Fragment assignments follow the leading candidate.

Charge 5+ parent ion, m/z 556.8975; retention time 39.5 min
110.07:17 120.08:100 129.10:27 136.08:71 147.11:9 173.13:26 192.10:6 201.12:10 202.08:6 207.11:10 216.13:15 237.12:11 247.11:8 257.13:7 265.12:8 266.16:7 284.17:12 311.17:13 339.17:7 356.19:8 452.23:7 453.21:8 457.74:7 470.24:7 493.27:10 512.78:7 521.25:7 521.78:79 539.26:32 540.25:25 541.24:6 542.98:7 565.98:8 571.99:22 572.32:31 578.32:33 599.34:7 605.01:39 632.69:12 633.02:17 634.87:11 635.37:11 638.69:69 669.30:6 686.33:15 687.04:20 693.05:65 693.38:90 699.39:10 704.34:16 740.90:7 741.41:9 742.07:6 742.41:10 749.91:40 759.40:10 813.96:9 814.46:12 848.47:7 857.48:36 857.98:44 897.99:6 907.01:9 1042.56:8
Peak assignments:
- y1, 147.11
- y2, 284.17
- y9²⁺, 493.27
- y10, 1042.56
- y10²⁺, 521.78
- y11²⁺, 578.32
- y12²⁺, 634.87
- y13²⁺, 699.39
- y14²⁺, 749.91
- y15²⁺, 813.96
- y15³⁺, 542.98
- y16²⁺, 857.48
- y16³⁺, 571.99
- y17²⁺, 907.01
- y17³⁺, 605.01
- y18³⁺, 638.69
- y19³⁺, 693.05
- y20³⁺, 742.07
- b3, 257.13
- b4, 356.19
- b5, 470.24
- b7, 704.34
- y1-H2O, 129.10
- y2-H2O, 266.16
- y14-H2O²⁺, 740.90
- y16-H2O²⁺, 848.47
- b4-NH3, 339.17
- b5-H2O, 452.23
- b5-NH3, 453.21
- b6-H2O, 539.26
- b6-NH3, 540.25
- b7-H2O, 686.33
- internal TV-CO, 173.13
- internal TV, 201.12
- internal NS, 202.08
- internal SK, 216.13
- internal YT-CO, 237.12
- internal YT-H2O, 247.11
- internal YT, 265.12
- H immonium, 110.07
- F immonium, 120.08
- Y immonium, 136.08
- y16³⁺+i, 572.32
- y12²⁺+i, 635.37
- y19³⁺+i, 693.38
- y14-H2O²⁺+i, 741.41
- y20³⁺+i, 742.41
- y15²⁺+i, 814.46
- y16²⁺+i, 857.98
Peptide: QGAVNSFYTVSKTEILGGGRFGQVHK, probability 99%
Elemental formula: C124H194N36O37 | Calculated monoisotopic mass: 2779.4406 Da | Precursor error: +3.8 ppm | Matched intensity: 89% | Bonds covered: 17 of 25 | From protein: Myosin light chain kinase family member 4 (MYLK4, Q86YV6) | Taxon: Homo sapiens | Order taken from the database: Q1-A3, G18-V24

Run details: Source organism: Homo sapiens. The digest was prepared with trypsin. Dissociation method: HCD.